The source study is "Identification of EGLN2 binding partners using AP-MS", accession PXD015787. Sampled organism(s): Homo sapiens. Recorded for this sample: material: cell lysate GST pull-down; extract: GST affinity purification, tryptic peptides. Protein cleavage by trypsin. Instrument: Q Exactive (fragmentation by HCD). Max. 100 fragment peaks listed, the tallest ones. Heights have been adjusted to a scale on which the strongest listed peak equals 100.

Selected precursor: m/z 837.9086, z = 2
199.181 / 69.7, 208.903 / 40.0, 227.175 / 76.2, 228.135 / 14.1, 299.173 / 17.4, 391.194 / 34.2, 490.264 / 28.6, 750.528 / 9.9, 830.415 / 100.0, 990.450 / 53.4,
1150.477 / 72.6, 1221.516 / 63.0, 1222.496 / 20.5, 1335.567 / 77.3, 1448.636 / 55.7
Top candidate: ILLNAC[Carbamidomethyl]C[Carbamidomethyl]PGWVRTD
Conf.: secure, 99%
Competing matches: n/a
Monoisotopic mass: 1673.8018 Da
Mass error: +0.5 ppm
Explained intensity: 90%
Cleavages seen: 8 of 13
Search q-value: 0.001
Protein match: Carbonyl reductase [NADPH] 1 (CBR1, P16152)
Protein positions: 221-234
Taxon: Homo sapiens
Neutral mass: 1673.803 Da
Stretches of unproven order: P8-W10, R12-D14
Matched peaks:
  391.194 y3
  490.264 y4
  830.415 y7
  990.450 y8
  1150.477 y9
  1221.516 y10
  1335.567 y11
  1448.636 y12
  227.175 b2
  199.181 a2
  228.135 internal LN
  299.173 internal LNA